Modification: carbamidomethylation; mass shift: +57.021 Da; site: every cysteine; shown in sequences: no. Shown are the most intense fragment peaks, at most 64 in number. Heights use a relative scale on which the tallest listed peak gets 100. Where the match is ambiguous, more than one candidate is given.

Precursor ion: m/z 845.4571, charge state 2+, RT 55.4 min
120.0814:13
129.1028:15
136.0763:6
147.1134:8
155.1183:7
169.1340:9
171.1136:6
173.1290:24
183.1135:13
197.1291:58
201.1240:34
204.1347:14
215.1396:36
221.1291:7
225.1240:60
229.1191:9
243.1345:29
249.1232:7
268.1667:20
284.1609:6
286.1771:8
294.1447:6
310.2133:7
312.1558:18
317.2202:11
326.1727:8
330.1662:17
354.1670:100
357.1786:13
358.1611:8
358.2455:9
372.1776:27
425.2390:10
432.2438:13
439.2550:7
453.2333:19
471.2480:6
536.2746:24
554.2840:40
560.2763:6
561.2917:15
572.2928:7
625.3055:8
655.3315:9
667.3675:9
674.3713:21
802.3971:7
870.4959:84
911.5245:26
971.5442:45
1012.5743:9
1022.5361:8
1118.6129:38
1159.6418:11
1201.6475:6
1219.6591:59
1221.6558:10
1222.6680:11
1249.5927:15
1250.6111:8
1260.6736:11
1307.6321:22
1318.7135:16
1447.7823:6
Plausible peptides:
1. [Acetyl]-SLEVTFTPVIEDIGK, probability 99%
Elemental formula: C77H124N16O26
Theoretical neutral mass: 1688.8873 Da
Precursor mass error: +7.3 ppm
Protein's organism: Homo sapiens
Measured neutral mass: 1688.900 Da
Residues whose order the peaks leave open: S1-L2, P8-V9
Assigned peaks:
120.0814:13 = imm F
129.1028:15 = y1-H2O
136.0763:6 = unknown
147.1134:8 = y1
155.1183:7 = unknown
169.1340:9 = internal PV-CO
171.1136:6 = internal IG
173.1290:24 = internal VT-CO
183.1135:13 = internal VT-H2O
197.1291:58 = internal PV
201.1240:34 = internal VT
204.1347:14 = y2
215.1396:36 = a2
221.1291:7 = internal TF-CO
225.1240:60 = b2-H2O
229.1191:9 = internal EV
243.1345:29 = b2
249.1232:7 = internal TF
268.1667:20 = unknown
284.1609:6 = unknown
286.1771:8 = unknown
294.1447:6 = unknown
310.2133:7 = internal PVI
312.1558:18 = internal EVT-H2O
317.2202:11 = y3
326.1727:8 = unknown
330.1662:17 = internal EVT
354.1670:100 = b3-H2O
357.1786:13 = unknown
358.1611:8 = internal IED
358.2455:9 = unknown
372.1776:27 = b3
425.2390:10 = unknown
432.2438:13 = y4
439.2550:7 = internal PVIE
453.2333:19 = b4-H2O
471.2480:6 = b4
536.2746:24 = unknown
554.2840:40 = b5-H2O
560.2763:6 = unknown
561.2917:15 = y5
572.2928:7 = b5
625.3055:8 = unknown
655.3315:9 = unknown
667.3675:9 = internal PVIEDI
674.3713:21 = y6
802.3971:7 = b7-H2O
870.4959:84 = y8
911.5245:26 = unknown
971.5442:45 = y9
1012.5743:9 = unknown
1022.5361:8 = unknown
1118.6129:38 = y10
1159.6418:11 = unknown
1201.6475:6 = y11-H2O
1219.6591:59 = y11
1221.6558:10 = unknown
1222.6680:11 = unknown
1249.5927:15 = unknown
1250.6111:8 = unknown
1260.6736:11 = unknown
1307.6321:22 = unknown
1318.7135:16 = y12
1447.7823:6 = y13

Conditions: Source species: Homo sapiens. Digestion of the proteins employed trypsin. Precursors were fragmented using HCD.